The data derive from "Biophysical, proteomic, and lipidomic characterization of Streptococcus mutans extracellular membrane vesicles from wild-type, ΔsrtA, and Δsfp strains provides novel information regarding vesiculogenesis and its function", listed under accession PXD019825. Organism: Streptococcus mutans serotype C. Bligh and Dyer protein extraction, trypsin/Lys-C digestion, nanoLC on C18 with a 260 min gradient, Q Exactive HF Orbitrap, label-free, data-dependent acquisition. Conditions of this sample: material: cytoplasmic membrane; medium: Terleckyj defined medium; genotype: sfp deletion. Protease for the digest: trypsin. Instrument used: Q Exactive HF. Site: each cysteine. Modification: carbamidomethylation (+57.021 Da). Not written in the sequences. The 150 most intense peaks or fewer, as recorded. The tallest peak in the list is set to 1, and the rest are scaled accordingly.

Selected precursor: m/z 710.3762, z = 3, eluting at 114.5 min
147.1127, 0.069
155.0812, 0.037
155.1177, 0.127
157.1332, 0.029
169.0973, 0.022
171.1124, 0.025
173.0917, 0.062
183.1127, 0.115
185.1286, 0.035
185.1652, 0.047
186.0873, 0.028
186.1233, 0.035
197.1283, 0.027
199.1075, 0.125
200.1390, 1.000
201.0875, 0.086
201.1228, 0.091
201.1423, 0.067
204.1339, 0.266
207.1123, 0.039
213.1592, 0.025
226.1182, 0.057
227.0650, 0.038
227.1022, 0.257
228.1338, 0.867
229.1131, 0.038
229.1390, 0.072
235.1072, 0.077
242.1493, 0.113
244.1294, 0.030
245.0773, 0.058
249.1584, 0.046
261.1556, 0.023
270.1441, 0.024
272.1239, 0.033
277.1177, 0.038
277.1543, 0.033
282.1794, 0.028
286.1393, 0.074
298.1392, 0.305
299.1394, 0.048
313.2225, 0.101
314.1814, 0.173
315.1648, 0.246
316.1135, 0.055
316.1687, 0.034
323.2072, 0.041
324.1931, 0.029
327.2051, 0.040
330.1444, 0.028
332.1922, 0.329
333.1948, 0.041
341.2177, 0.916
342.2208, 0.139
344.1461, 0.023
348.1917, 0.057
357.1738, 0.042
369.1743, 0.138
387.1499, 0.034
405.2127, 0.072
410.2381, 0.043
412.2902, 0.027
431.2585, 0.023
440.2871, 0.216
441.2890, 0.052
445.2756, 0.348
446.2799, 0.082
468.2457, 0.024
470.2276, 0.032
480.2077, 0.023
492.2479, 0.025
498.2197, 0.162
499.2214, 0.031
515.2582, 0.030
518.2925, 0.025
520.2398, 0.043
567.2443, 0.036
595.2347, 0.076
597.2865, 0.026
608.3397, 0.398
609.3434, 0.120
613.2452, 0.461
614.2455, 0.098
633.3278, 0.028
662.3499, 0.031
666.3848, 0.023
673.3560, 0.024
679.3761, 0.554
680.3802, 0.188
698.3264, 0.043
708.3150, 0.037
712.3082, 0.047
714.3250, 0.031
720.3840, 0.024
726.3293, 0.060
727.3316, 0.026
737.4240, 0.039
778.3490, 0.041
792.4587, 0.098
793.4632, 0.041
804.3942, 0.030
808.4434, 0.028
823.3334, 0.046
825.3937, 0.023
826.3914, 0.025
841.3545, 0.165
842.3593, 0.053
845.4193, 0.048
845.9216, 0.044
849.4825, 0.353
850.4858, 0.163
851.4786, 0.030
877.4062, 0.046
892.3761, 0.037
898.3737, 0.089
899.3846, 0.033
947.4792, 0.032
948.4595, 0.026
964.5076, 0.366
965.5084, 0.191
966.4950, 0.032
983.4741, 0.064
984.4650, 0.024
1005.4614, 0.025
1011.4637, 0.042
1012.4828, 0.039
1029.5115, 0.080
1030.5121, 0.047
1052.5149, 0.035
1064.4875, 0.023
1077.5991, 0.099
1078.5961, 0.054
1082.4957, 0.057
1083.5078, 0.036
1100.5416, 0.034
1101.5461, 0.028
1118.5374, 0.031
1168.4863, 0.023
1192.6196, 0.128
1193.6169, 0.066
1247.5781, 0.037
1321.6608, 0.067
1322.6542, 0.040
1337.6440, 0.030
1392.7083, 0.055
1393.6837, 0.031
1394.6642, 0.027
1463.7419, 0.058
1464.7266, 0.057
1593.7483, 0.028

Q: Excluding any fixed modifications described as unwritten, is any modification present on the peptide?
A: No, nothing to report.

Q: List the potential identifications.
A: NILVPEAAEDLDGLAYLQGK
Posterior probability: 0.99

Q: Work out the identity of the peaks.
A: y1+ 147.1127; int LA-CO 157.1332; int GL 171.1124; int EA-CO 173.0917; int LA 185.1286; int LV-CO 185.1652; int QG 186.0873; y2-H2O+ 186.1233; int VP 197.1283; int PE-CO 199.1075; a2+ 200.1390; int EA 201.0875; a2+ 13C 201.1423; y2+ 204.1339; int AY-CO 207.1123; int LV 213.1592; int ED-H2O 227.0650; int PE 227.1022; b2+ 228.1338; b2+ 13C 229.1390; int AY 235.1072; int LQ 242.1493; int ED 245.0773; int YL-CO 249.1584; int EAA 272.1239; int YL 277.1543; int LDG 286.1393; int PEA 298.1392; int PEA 13C 299.1394; a3+ 313.2225; y3-H2O+ 314.1814; y3-NH3+ 315.1648; int AED 316.1135; y3-NH3+ 13C 316.1687; b3-H2O+ 323.2072; b3-NH3+ 324.1931; y3+ 332.1922; y3+ 13C 333.1948; b3+ 341.2177; b3+ 13C 342.2208; int DLD 344.1461; int LAY 348.1917; int DGLA 357.1738; int PEAA 369.1743; int AAED 387.1499; int YLQ 405.2127; a4+ 412.2902; b4+ 440.2871; b4+ 13C 441.2890; y4+ 445.2756; y4+ 13C 446.2799; int PEAAE 498.2197; int PEAAE 13C 499.2214; y5+ 608.3397; y5+ 13C 609.3434; int PEAAED 613.2452; int PEAAED 13C 614.2455; y6-NH3+ 662.3499; b6+ 666.3848; y6+ 679.3761; y6+ 13C 680.3802; b7+ 737.4240; y7+ 792.4587; y7+ 13C 793.4632; y16++ 845.4193; y16++ 13C 845.9216; y8+ 849.4825; y8+ 13C 850.4858; y9-NH3+ 947.4792; y9+ 964.5076; y9+ 13C 965.5084; b10+ 1052.5149; y10+ 1077.5991; y10+ 13C 1078.5961; y11+ 1192.6196; y11+ 13C 1193.6169; y12+ 1321.6608; y12+ 13C 1322.6542; b13+ 1337.6440; y13+ 1392.7083; y14+ 1463.7419

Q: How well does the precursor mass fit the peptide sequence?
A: Taking 710.3757 as the calculated m/z, the error equals +0.7 ppm.

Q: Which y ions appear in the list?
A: y1, y2, y3, y4, y5, y6, y7, y8, y9, y10, y11, y12, y13, y14 and y16.